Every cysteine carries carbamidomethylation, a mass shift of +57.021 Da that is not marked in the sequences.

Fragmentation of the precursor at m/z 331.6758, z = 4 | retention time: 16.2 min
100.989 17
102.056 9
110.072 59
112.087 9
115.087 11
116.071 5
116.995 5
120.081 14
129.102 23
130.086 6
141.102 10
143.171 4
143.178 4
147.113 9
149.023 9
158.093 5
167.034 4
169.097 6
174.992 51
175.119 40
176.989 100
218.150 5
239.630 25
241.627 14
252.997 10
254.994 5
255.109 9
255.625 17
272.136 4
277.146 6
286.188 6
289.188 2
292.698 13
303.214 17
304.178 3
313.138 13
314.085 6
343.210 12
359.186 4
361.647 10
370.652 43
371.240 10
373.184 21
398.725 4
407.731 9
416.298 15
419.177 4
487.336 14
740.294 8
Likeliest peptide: RTDHDDPALKR (0.98)
Mass error: +3.8 ppm; Protein: Cartilage intermediate layer protein 2 (CILP2, F7CCP9); Position in protein: 847-857; Observed mass: 1322.674 Da; Order not fixed by the main ion series: R1-D3
Assigned peaks: 175.119: y1 | 303.214: y2 | 416.298: y3 | 487.336: y4 | 292.698: y5(2+) | 373.184: b3 | 255.625: b4(2+) | 313.138: b5(2+) | 740.294: b6 | 370.652: b6(2+) | 419.177: b7(2+) | 158.093: y1-NH3 | 286.188: y2-NH3 | 361.647: b6-H2O(2+) | 141.102: int. PA-CO | 169.097: int. PA | 110.072: Imm-H | 112.087: Imm-R-NH3

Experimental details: The analysed material came from Equus caballus. The sample: material: synovial fluid; extract: native (no depletion). For digestion, trypsin was used. Mass spectrometer: Q Exactive.